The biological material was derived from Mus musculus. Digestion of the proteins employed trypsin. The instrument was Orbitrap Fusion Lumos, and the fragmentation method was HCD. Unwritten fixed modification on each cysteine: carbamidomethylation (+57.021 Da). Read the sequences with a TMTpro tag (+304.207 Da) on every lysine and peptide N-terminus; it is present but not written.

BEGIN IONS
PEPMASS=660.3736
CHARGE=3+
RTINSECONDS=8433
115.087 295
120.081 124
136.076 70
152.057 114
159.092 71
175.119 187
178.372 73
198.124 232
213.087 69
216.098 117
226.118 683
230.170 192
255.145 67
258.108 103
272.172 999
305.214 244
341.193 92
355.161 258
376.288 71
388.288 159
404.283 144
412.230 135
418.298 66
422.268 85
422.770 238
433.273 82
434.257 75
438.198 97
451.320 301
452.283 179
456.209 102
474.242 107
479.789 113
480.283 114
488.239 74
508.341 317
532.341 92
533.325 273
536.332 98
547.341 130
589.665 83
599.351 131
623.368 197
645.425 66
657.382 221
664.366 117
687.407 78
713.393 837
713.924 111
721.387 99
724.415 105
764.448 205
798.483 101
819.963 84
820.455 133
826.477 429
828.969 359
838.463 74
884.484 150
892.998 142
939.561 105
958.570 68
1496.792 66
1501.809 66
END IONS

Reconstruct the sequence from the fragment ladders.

Converting the precursor at m/z 660.3736 (3+) to neutral mass gives 1978.099 Da.

y fragments, read from the C-terminus, starting with one water and one proton (19.018):
y1 451.320: +432.302 = K(+304.21)
y2 508.341: +57.021 = G
y3 623.368: +115.027 = D
y4 724.415: +101.047 = T
y5 838.463: +114.048 = N
Gap between the last y ion and the whole peptide (MH+): 1140.64 = residues left unassigned

The b series goes from the N-terminus, and its starting value is a proton (1.007):
b1 452.283: +451.276 = F with the terminal +304.21
b2 599.351: +147.068 = F
b3 713.393: +114.042 = N
b4 826.477: +113.084 = L/I
b5 939.561: +113.084 = L/I

Joining the ladders at b 939.561 and y 838.463: 202.09 = a gap consistent with A + M, or T + T

What the steps support is FFNLL<202.09>NTDGK; they leave the rest open. Read L as L or I.

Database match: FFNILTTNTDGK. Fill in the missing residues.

The gap of 202.09 is TT, calculated 202.095.
Peptide mass: 1978.102 Da (calculated).

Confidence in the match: 99%
Fragment annotation: 120.081 = immonium F, 305.214 = intact tag, 451.320 = y1, 452.283 = b1, 508.341 = y2, 599.351 = b2, 623.368 = y3, 713.393 = b3, 724.415 = y4, 798.483 = a4, 820.455 = y5-H2O, 826.477 = b4, 838.463 = y5, 939.561 = b5